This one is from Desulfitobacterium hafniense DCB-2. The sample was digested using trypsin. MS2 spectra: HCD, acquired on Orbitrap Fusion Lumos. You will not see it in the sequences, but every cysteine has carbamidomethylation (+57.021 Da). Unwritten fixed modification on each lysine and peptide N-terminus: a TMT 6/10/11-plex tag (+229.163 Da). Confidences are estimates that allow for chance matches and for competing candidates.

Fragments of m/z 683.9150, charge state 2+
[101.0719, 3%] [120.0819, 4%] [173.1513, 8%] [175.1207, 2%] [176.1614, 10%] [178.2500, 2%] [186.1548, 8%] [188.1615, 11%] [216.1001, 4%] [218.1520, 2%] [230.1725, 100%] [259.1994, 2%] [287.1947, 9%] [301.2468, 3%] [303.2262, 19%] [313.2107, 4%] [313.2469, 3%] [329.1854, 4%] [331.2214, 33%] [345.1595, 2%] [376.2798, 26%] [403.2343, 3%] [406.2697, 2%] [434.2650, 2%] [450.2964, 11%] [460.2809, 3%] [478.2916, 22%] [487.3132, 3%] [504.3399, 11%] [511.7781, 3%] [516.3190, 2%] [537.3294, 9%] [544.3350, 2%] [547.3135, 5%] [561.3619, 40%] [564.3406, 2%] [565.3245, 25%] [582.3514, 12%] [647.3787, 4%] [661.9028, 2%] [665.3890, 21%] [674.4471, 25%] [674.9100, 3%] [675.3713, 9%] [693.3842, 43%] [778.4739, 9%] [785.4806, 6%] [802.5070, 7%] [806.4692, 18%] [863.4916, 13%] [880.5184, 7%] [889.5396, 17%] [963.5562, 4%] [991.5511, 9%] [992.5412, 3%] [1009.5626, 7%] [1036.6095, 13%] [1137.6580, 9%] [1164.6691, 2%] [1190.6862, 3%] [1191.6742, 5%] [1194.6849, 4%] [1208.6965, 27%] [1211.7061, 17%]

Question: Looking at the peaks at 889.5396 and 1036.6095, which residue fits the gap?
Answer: The two peaks differ by 147.0699; this matches phenylalanine (F), residue mass 147.0684.

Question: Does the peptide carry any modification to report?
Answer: None.

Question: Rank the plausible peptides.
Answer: TFSQLGQK
Match confidence: confident

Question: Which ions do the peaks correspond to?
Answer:
376.28  y1
504.34  y2
561.36  y3
674.45  y4
802.51  y5
889.54  y6
1036.61  y7
331.22  b1
478.29  b2
565.32  b3
693.38  b4
806.47  b5
863.49  b6
991.55  b7
487.31  y2-17
544.34  y3-17
785.48  y5-17
460.28  b2-18
547.31  b3-18
675.37  b4-18
303.23  a1
450.30  a2
537.33  a3
665.39  a4
778.47  a5
963.56  a7
674.91  prec-18^2
216.10  internal SQ
329.19  internal SQL
101.07  imm(Q)
120.08  imm(F)
230.17  cleaved tag

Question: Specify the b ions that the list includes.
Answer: b1, b2, b3, b4, b5, b6 and b7.

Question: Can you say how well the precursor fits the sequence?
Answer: The m/z calculates to 683.9084, so the error is +9.7 ppm.